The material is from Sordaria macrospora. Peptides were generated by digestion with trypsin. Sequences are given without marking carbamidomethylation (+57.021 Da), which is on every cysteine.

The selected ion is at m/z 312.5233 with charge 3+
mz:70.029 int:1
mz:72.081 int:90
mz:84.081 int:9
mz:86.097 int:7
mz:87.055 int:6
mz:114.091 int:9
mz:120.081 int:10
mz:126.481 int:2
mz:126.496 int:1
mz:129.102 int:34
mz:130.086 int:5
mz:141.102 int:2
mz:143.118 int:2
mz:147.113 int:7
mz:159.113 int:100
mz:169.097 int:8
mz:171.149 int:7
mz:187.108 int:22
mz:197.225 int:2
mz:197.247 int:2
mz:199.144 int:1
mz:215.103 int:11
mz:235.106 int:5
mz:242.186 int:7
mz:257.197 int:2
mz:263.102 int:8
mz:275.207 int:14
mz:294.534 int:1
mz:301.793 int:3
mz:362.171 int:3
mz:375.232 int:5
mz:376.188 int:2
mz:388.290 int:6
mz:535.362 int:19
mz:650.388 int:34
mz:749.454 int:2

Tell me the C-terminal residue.
Lysine [K].

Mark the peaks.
{"V immonium": 72.081, "K-NH3 immonium": 84.081, "L/I immonium": 86.097, "F immonium": 120.081, "y1-H2O": 129.102, "y1-NH3": 130.086, "y1": 147.113, "a2": 159.113, "b2-H2O": 169.097, "int VV-CO": 171.149, "b2": 187.108, "int VV": 199.144, "int VD": 215.103, "int DF-CO": 235.106, "int LK": 242.186, "y2-H2O": 257.197, "int DF": 263.102, "y2": 275.207, "int VDF": 362.171, "y6 2+": 375.232, "int DFL": 376.188, "y3": 388.290, "y4": 535.362, "y5": 650.388, "y6": 749.454}

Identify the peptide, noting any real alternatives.
SVVDFLKK
Match probability: 0.99